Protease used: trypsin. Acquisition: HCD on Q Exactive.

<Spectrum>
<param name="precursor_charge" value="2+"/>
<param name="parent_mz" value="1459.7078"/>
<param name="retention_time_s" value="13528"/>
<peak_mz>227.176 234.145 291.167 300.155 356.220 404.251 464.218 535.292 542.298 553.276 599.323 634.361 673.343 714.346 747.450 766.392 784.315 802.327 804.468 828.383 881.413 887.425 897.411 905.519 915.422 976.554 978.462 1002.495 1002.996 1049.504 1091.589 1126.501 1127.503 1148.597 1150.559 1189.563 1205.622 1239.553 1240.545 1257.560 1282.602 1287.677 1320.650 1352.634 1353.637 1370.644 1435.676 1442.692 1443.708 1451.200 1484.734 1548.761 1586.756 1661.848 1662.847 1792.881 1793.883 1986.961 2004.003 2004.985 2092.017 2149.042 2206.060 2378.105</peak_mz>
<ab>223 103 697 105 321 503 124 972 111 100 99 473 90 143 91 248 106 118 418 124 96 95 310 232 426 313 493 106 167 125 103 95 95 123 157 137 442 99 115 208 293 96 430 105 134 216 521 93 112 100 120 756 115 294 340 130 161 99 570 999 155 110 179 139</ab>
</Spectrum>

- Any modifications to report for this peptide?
  Nope.

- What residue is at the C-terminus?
  K, lysine.

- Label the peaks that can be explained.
    227.176 b2
  234.145 y2
  291.167 y3
  356.220 b3
  404.251 y4
  535.292 y5
  542.298 b4
  599.323 b5
  634.361 y6
  714.346 b6
  747.450 y7
  804.468 y8
  828.383 b8
  887.425 a9
  897.411 b9-H2O
  905.519 y9
  915.422 b9
  976.554 y10
  1002.495 y20²⁺
  1002.996 y20²⁺ isotope
  1091.589 y11
  1148.597 y12
  1205.622 y13
  1239.553 b12-H2O
  1257.560 b12
  1320.650 y14
  1352.634 b13-H2O
  1353.637 b13-H2O isotope
  1370.644 b13
  1435.676 y15
  1451.200 p-NH3²⁺
  1548.761 y16
  1661.848 y17
  1662.847 y17 isotope
  1792.881 y18
  1793.883 y18 isotope
  1986.961 y20-NH3

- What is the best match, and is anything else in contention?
  ILEWGDGGSPNMILDDGGDATGLVMLGSK (99%)